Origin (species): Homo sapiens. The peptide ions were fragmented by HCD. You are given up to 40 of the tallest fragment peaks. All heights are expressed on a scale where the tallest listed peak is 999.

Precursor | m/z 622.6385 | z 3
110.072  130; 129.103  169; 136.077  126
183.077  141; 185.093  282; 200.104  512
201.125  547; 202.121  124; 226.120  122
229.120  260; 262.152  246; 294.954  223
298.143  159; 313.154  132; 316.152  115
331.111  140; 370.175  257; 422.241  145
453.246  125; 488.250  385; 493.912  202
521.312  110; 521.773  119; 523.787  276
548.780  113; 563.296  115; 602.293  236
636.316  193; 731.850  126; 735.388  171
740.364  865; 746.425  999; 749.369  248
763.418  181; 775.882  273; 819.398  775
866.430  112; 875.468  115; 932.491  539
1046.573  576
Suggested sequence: DLSAPGREPGHFNPESR
Certainty: 90%
PTMs: none
Molecular formula: C79H120N26O27
Monoisotopic mass: 1864.8816 Da
Mass error: +6.4 ppm
Backbone bonds with an ion: 7 of 16
Species: Homo sapiens
Neutral mass: 1864.894 Da
Order taken from the database: D1-L2, P5-H11, P14-E15, S16-R17
Fragment assignments:
| m/z | ion |
|---|---|
| 110.072 | imm(H) |
| 201.125 | a2 |
| 226.120 | int. APG |
| 229.120 | b2 |
| 262.152 | y2 |
| 298.143 | b3-H2O |
| 313.154 | int. SAPG |
| 316.152 | b3 |
| 488.250 | y4 |
| 602.293 | y5 |
| 731.850 | y13-NH3 2+ |
| 740.364 | y13 2+ |
| 749.369 | y6 |
| 775.882 | y14 2+ |
| 819.398 | y15 2+ |